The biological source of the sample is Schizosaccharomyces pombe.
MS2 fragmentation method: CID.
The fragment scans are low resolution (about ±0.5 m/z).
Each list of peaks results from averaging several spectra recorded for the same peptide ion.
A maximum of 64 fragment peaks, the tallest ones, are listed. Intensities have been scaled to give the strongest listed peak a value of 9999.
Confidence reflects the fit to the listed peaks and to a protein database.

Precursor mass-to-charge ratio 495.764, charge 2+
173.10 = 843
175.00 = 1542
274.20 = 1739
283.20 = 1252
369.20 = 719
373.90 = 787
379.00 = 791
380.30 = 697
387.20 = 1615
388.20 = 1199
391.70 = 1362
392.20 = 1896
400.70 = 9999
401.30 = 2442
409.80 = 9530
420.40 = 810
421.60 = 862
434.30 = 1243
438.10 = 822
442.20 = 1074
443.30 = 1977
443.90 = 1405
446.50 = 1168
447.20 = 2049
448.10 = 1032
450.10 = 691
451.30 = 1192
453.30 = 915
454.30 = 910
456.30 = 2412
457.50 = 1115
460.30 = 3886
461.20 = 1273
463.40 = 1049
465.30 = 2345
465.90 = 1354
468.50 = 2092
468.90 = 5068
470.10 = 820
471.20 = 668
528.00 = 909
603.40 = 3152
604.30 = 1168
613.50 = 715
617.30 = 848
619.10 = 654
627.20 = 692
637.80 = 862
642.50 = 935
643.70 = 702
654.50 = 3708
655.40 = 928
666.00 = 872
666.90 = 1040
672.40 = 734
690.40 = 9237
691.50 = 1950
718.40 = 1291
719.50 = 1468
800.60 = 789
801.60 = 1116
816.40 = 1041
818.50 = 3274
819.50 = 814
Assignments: y(1) +R at 175.00 | y(2) +V at 274.20 | y(3) +L at 387.20 | y(5) +TD at 603.40 | y(6) +S at 690.40 | y(7) +Q at 818.50 | y(7)++ at 409.80 | y(8)++ +T at 460.30 | b(2) +AT at 173.10 | b(8) at 816.40 | y(3)-H2O at 369.20 | y(6)-H2O at 672.40 | b(3)-H2O at 283.20 | y(6) M+1 at 691.50 | y(7) M+1 at 819.50
What it could be:
* ATQSTDLVR 99%
Modifications: none; Chemical formula: C40H71N13O16; Calculated mass: 989.5142 Da; Intensity explained: 36%; Source protein: ATP-dependent (S)-NAD(P)H-hydrate dehydratase (SPCC61.03, O94347); Residues: 296-304; Organism: Schizosaccharomyces pombe; Order not shown by the fragments: T5-D6